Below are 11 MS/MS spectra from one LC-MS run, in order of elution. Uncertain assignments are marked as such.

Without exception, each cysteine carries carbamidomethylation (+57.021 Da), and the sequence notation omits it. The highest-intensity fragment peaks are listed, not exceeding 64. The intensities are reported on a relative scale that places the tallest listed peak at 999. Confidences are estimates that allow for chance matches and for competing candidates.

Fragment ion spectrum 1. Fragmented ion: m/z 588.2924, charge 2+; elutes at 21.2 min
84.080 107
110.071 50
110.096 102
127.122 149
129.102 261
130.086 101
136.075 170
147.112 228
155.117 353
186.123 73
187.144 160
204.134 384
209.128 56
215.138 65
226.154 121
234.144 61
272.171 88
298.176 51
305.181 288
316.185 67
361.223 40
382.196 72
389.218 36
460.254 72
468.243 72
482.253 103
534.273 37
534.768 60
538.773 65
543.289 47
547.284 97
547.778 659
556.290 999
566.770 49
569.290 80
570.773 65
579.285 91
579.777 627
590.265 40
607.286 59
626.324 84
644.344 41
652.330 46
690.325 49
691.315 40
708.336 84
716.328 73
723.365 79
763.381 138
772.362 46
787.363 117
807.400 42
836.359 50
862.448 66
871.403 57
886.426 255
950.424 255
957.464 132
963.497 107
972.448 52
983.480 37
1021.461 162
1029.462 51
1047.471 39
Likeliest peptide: (+26.02)-KAYAM(+15.99)TYTGK (0.90)
Precursor error: +0.9 ppm
Peaks accounted for: 556.290 = precursor-CH4SO(2+); 579.777 = precursor-NH3(2+); 204.134 = y2; 155.117 = b1; 305.181 = y3; 129.102 = y1-H2O; 886.426 = y8-CH4SO; 950.424 = y8; 147.112 = y1; 136.075 = imm(Y); 1021.461 = y9; 127.122 = a1; 957.464 = y9-CH4SO; 226.154 = b2; 787.363 = y7; 84.080 = imm(K-NH3); 130.086 = y1-NH3; 579.285 = precursor-H2O(2+); 708.336 = b6; 569.290 = y5; 723.365 = y7-CH4SO; 186.123 = y2-H2O; 716.328 = y6; 468.243 = y4; 460.254 = b4; 607.286 = b5; 871.403 = b7; 209.128 = b2-NH3; 972.448 = b8; 1029.462 = b9; 690.325 = b6-H2O; 543.289 = b5-CH4SO; 652.330 = y6-CH4SO; 807.400 = b7-CH4SO; 590.265 = b5-NH3; 361.223 = a3; 691.315 = b6-NH3; 389.218 = b3

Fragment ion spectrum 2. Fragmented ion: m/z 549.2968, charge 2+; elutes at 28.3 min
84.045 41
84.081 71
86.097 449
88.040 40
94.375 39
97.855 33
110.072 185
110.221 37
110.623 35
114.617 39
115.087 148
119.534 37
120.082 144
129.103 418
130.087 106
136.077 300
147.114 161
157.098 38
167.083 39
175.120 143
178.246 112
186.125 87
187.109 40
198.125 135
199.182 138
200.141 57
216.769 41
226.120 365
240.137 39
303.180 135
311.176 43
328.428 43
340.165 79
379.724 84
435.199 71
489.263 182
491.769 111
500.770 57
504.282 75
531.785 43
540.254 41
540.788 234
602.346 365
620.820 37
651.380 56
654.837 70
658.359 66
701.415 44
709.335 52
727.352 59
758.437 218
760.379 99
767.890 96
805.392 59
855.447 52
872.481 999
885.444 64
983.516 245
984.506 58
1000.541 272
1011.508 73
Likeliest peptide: PQNGVLWQR (0.99)
Precursor error: +1.2 ppm
Peaks accounted for: 872.481 = y7; 86.097 = imm(L/I); 129.103 = internal GV-CO; 602.346 = y4; 226.120 = b2; 1000.541 = y8; 983.516 = y8-NH3; 540.788 = precursor-NH3(2+); 758.437 = y6; 489.263 = y3; 175.120 = y1; 303.180 = y2; 198.125 = a2; 379.724 = y6(2+); 340.165 = b3; 500.770 = y8(2+); 855.447 = y7-NH3; 701.415 = y5; 84.045 = imm(Q-NH3); 157.098 = internal GV

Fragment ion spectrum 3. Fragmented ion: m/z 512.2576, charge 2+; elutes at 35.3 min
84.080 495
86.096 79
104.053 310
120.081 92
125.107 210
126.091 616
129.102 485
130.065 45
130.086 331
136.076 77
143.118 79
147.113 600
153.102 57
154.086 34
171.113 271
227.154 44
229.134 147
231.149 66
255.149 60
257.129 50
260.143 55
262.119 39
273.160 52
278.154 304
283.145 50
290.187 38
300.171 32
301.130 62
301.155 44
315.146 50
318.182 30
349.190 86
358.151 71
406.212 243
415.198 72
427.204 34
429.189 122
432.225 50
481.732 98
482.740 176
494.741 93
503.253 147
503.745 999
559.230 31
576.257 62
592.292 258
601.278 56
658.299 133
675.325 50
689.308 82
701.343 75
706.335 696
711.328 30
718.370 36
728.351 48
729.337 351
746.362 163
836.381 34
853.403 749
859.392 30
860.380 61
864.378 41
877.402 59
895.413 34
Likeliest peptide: (+42.01)-KFNWGAMK (0.90)
Precursor error: -0.1 ppm
Peaks accounted for: 503.745 = precursor-NH3(2+); 853.403 = y7; 706.335 = y6; 147.113 = y1; 84.080 = imm(K-NH3); 129.102 = y1-H2O; 729.337 = b6-NH3; 130.086 = y1-NH3; 104.053 = imm(M); 278.154 = y2; 171.113 = b1; 592.292 = y5; 406.212 = y4; 746.362 = b6; 503.253 = precursor-H2O(2+); 658.299 = b5-NH3; 429.189 = internal NWGA; 120.081 = imm(F); 349.190 = y3; 689.308 = y6-NH3; 143.118 = a1; 415.198 = b3-NH3; 358.151 = internal NWG; 301.130 = internal NW; 860.380 = b7-NH3; 877.402 = b7; 601.278 = b4-NH3; 260.143 = y2-H2O; 315.146 = internal WGA; 675.325 = b5; 432.225 = b3; 728.351 = b6-H2O; 301.155 = b2-NH3; 262.119 = internal FN; 290.187 = a2; 718.370 = a6; 836.381 = y7-NH3; 427.204 = y7(2+); 300.171 = b2-H2O; 318.182 = b2; 859.392 = b7-H2O

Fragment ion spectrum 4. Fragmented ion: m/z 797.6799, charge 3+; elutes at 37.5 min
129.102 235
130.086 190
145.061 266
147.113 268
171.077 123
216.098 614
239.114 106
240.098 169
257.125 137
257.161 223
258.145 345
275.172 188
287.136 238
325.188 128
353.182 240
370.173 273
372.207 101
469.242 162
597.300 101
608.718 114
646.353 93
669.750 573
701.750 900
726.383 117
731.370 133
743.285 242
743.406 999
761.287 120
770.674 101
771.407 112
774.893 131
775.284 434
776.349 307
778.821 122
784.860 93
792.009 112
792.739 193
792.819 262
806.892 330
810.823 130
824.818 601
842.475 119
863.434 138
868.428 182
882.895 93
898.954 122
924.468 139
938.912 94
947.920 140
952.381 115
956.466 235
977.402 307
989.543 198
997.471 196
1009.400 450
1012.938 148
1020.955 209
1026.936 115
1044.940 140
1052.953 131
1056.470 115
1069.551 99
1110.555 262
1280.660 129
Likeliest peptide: SGAAFENM(+15.99)PQEADFVPTGNVQK, carrying a calcium ion in place of two protons (+37.947 Da) at an undetermined site (0.40) or none of these (0.60)
Peaks accounted for: 743.406 = y7; 216.098 = b3; 258.145 = y2-NH3; 776.349 = precursor-CH4SO(3+); 370.173 = internal PTGN; 147.113 = y1; 145.061 = b2; 287.136 = b4; 129.102 = y1-H2O; 257.161 = y2-H2O; 1020.955 = y18-CH4SO(2+); 989.543 = y9; 130.086 = y1-NH3; 275.172 = y2; 469.242 = internal PTGNV; 1052.953 = y18(2+); 842.475 = y8; 726.383 = y7-NH3; 792.009 = precursor-NH3(3+); 597.300 = internal PTGNVQ; 372.207 = y7(2+); 646.353 = y6

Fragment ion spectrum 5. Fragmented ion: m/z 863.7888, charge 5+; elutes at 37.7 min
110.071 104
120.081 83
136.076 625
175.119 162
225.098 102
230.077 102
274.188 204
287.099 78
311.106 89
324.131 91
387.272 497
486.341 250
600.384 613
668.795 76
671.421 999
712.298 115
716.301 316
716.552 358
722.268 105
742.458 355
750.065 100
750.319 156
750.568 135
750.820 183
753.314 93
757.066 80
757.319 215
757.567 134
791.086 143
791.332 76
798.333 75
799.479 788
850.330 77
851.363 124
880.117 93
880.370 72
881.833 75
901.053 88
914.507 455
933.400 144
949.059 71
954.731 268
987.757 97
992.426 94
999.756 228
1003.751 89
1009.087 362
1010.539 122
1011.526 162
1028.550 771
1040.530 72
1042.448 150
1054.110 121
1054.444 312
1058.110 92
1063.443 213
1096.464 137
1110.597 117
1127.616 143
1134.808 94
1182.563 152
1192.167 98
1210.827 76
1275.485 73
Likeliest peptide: GEHM(+15.99)NHQFYDNEQDKIHQHFFMYYVNN(+0.98)GTANVLVR picked at isotope +2 (0.45) or GEHM(+15.99)NHQFYDN(+0.98)EQDKIHQHFFMYYVNNGTANVLVR picked at isotope +2 (0.20) or GEHM(+15.99)NHQFYDNEQDKIHQHFFMYYVN(+0.98)NGTANVLVR picked at isotope +2 (0.10) or GEHM(+15.99)NHQFYDNEQ(+0.98)DKIHQHFFMYYVNNGTANVLVR picked at isotope +2 (0.05) or none of these (0.20)
Peaks accounted for (top candidate): 671.421 = y6; 136.076 = imm(Y); 600.384 = y5; 387.272 = y3; 486.341 = y4; 274.188 = y2; 175.119 = y1; 933.400 = b8-CH4SO; 1096.464 = b9-CH4SO; 851.363 = b20(3+); 722.268 = b6; 110.071 = imm(H); 324.131 = b3; 120.081 = imm(F); 287.099 = internal NN(+0.98)G; 850.330 = b7; 1275.485 = b10

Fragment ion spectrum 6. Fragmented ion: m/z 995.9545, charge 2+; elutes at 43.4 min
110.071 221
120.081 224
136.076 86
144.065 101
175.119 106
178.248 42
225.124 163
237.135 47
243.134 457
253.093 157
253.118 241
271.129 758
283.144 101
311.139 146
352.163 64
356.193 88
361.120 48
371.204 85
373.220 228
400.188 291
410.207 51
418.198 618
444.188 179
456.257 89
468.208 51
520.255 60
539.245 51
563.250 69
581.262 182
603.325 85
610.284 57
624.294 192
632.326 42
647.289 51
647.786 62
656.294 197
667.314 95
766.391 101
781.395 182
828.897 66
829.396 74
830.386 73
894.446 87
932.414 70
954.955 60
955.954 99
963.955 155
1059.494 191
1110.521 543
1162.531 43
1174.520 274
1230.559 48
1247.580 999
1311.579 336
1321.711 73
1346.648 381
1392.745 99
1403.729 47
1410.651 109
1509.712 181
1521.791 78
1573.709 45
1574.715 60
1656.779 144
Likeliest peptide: (+42.01)-EVFYVHDTQYFM(+15.99)PTR (0.65) or none of these (0.35)
Peaks accounted for: 1247.580 = y10-CH4SO; 271.129 = b2; 418.198 = b3; 1110.521 = y9-CH4SO; 243.134 = a2; 1346.648 = y11-CH4SO; 1311.579 = y10; 400.188 = b3-H2O; 1174.520 = y9; 253.118 = b2-H2O; 373.220 = y3; 120.081 = imm(F); 110.071 = imm(H); 656.294 = y10(2+); 624.294 = y10-CH4SO(2+); 1059.494 = y8; 581.262 = b4; 1509.712 = y12-CH4SO; 253.093 = internal HD; 963.955 = precursor-CH4SO(2+); 311.139 = internal FY; 1656.779 = y13-CH4SO; 1410.651 = y11; 175.119 = y1; 766.391 = y6-CH4SO; 283.144 = internal FY-CO; 144.065 = a1; 456.257 = y4-CH4SO; 356.193 = y3-NH3; 894.446 = y7-CH4SO; 136.076 = imm(Y); 603.325 = y5-CH4SO; 830.386 = y6; 932.414 = b7; 563.250 = b4-H2O; 352.163 = internal VHD; 647.786 = y10-NH3(2+); 520.255 = y4; 1574.715 = y12+i; 647.289 = y10-H2O(2+); 410.207 = internal VFY; 237.135 = internal VH; 1573.709 = y12

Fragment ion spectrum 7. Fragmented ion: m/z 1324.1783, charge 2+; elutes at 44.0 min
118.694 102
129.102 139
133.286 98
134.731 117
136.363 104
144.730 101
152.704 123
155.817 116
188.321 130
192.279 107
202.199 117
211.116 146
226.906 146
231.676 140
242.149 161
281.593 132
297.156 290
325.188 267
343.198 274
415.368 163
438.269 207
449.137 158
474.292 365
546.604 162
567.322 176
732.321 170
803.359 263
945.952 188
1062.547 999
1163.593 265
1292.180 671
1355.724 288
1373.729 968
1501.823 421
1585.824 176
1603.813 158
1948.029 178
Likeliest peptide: GLATLEDGM(+15.99)EIKPLTPAQYEE(+14.02)ALK (0.35) or none of these (0.65)
Peaks accounted for: 1062.547 = y9; 1373.729 = y12; 1292.180 = precursor-CH4SO(2+); 1501.823 = y13; 474.292 = y4; 297.156 = internal PAQ; 1355.724 = y12-H2O; 343.198 = b4; 325.188 = b4-H2O; 1163.593 = y10; 438.269 = b5-H2O; 1585.824 = b15; 732.321 = internal PAQYEE(+14.02); 242.149 = b3; 129.102 = y1-H2O

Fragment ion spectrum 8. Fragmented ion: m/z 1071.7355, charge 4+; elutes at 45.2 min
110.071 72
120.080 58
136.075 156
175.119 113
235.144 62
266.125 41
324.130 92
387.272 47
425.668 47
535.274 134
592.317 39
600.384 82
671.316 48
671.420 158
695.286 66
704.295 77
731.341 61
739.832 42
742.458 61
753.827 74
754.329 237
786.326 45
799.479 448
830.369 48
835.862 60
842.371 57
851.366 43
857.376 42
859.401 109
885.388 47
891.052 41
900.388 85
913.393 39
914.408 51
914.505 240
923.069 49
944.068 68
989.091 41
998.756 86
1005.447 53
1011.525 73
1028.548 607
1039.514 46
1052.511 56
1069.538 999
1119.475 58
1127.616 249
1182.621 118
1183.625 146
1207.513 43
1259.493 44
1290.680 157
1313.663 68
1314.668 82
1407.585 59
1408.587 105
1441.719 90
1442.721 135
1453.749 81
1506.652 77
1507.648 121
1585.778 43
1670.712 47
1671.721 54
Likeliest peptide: GEHM(+15.99)NHQFYDNEQDKIHQHFFMYYVNDGAANVLVR picked at isotope +1 (0.65) or GEHM(+15.99)NHQFYDN(+0.98)EQDKIHQHFFMYYVNDGAANVLVR (0.10) or GEHMNHQFYDNEQ(+0.98)DKIHQHFFM(+15.99)YYVNDGAANVLVR (0.05) or none of these (0.20)
Peaks accounted for (top candidate): 1028.548 = y10; 799.479 = y8; 1127.616 = y11; 914.505 = y9; 671.420 = y6; 1290.680 = y12; 136.075 = imm(Y); 175.119 = y1; 324.130 = b3; 900.388 = b21(3+); 600.384 = y5; 1453.749 = y13; 1011.525 = y10-NH3; 110.071 = imm(H); 944.068 = b22(3+); 742.458 = y7; 120.080 = imm(F); 425.668 = b7(2+); 387.272 = y3; 786.326 = b7-CH4SO; 851.366 = b20(3+); 266.125 = internal HQ

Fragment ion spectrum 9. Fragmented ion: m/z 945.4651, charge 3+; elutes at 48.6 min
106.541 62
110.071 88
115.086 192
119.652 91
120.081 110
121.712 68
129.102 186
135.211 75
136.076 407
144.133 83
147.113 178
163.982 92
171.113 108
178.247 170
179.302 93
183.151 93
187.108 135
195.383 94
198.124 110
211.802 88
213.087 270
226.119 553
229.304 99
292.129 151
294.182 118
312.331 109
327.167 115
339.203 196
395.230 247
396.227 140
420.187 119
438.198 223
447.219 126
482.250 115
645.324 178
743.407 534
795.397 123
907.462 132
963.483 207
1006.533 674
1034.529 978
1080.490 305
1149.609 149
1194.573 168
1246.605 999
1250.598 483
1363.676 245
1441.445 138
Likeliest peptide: RGSLLSEYGAPDPQLGLYE(+14.02)ESYTFK (0.20) or RGSLLSEYGAPDPQLGLYEE(+14.02)SYTFK (0.20) or none of these (0.60)
Peaks accounted for (top candidate): 1246.605 = b12; 1034.529 = b10; 1006.533 = a10; 226.119 = internal PQ; 743.407 = b7; 1250.598 = y10; 136.076 = imm(Y); 1080.490 = y8; 213.087 = internal PD; 395.230 = y3; 1363.676 = y11; 438.198 = internal PDPQ; 963.483 = b9; 339.203 = internal PQL; 129.102 = y1-H2O; 645.324 = y5; 147.113 = y1; 292.129 = internal YGA; 396.227 = internal PQLG; 294.182 = y2; 482.250 = b9(2+); 120.081 = imm(F); 198.124 = internal PQ-CO; 171.113 = internal LG

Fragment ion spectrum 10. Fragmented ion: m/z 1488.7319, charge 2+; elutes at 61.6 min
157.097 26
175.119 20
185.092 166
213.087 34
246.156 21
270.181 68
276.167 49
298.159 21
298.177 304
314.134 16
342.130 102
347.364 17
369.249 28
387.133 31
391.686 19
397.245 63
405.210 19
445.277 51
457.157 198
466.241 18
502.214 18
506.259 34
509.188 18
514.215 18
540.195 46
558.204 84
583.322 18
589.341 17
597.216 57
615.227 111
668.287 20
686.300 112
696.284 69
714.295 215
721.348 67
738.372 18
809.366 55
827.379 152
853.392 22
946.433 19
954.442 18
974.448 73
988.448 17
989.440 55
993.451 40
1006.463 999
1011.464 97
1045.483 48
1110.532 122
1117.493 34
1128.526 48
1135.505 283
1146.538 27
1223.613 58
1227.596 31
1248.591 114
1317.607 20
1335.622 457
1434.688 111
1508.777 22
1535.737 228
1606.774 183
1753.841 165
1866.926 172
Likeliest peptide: (+26.02)-TGLVPDEDTGVLFATVSLEPGMSQTETR (0.85) or none of these (0.15)
Precursor error: +2.0 ppm
Peaks accounted for: 1006.463 = y9; 1335.622 = y12; 298.177 = b3; 1135.505 = y10; 1535.737 = y14; 457.157 = internal PDED; 1606.774 = y15; 1866.926 = y17; 185.092 = b2; 1753.841 = y16; 1110.532 = b11; 1248.591 = y11; 1434.688 = y13; 615.227 = internal PDEDTG; 342.130 = internal PDE; 1011.464 = b10; 558.204 = internal PDEDT; 270.181 = a3; 721.348 = y6; 397.245 = b4; 1223.613 = b12; 989.440 = y9-NH3; 276.167 = y2; 993.451 = b10-H2O; 506.259 = y4; 1117.493 = y10-H2O; 213.087 = internal PD; 369.249 = a4; 157.097 = a2; 853.392 = b8; 1317.607 = y12-H2O; 175.119 = y1; 405.210 = y3; 954.442 = b9; 738.372 = b7; 988.448 = y9-H2O

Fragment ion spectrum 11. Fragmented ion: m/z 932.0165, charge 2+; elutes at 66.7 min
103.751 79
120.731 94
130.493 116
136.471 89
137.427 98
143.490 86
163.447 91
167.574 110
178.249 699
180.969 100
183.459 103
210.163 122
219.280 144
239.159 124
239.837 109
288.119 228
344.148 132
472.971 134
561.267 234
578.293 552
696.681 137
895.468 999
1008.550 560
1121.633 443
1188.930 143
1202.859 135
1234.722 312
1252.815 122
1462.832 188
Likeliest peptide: TEGIDLLLLGFLPE(+14.02)YR (0.40) or none of these (0.60)
Peaks accounted for: 895.468 = y7; 1008.550 = y8; 578.293 = y4; 1121.633 = y9; 1234.722 = y10; 561.267 = y4-NH3; 288.119 = b3; 1462.832 = y12

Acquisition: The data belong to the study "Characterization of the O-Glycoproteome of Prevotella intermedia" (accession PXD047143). Taxon: Prevotella intermedia ATCC 25611 = DSM 20706. Experimental condition: strain: ATCC 25611. Enzyme used for proteolysis: trypsin. Mass spectrometer: Orbitrap Fusion Lumos.